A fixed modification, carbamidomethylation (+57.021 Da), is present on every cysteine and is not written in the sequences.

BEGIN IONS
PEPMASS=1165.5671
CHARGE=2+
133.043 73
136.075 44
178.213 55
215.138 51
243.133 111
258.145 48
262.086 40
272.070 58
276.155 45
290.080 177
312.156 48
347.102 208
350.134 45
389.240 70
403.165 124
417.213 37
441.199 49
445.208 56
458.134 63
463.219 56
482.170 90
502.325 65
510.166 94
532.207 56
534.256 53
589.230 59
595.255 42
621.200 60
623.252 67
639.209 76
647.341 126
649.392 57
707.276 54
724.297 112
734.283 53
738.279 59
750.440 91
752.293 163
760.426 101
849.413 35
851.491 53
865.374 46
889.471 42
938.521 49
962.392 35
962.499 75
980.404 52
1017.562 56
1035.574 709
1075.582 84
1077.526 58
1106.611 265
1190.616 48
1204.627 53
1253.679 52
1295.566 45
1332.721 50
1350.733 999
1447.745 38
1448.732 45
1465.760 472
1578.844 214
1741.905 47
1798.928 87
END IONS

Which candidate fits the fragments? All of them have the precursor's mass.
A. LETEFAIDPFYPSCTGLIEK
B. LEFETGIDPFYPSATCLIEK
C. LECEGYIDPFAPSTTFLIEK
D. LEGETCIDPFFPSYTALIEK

C, sequence LECEGYIDPFAPSTTFLIEK.

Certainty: near certain, 99%
Assigned peaks:
- 133.04: imm C(cam)
- 136.08: imm Y
- 215.14: a2
- 243.13: b2
- 258.15: y2-H2O
- 262.09: int. EC-CO
- 272.07: int. EC-H2O
- 276.16: y2
- 290.08: int. EC
- 347.10: int. CEG
- 350.13: int. EGY
- 389.24: y3
- 403.17: b3
- 463.22: int. EGYI
- 502.33: y4
- 510.17: int. CEGY
- 532.21: b4
- 534.26: int. PSTTF
- 589.23: b5
- 647.34: int. PSTTFL
- 649.39: y5
- 724.30: a6
- 734.28: b6-H2O
- 750.44: y6
- 752.29: b6
- 851.49: y7
- 865.37: b7
- 938.52: y8
- 962.39: b8-H2O
- 980.40: b8
- 1017.56: y9-H2O
- 1035.57: y9
- 1106.61: y10
- 1253.68: y11
- 1295.57: b11
- 1332.72: y12-H2O
- 1350.73: y12
- 1447.75: y13-H2O
- 1448.73: y13-NH3
- 1465.76: y13
- 1578.84: y14
- 1741.91: y15
- 1798.93: y16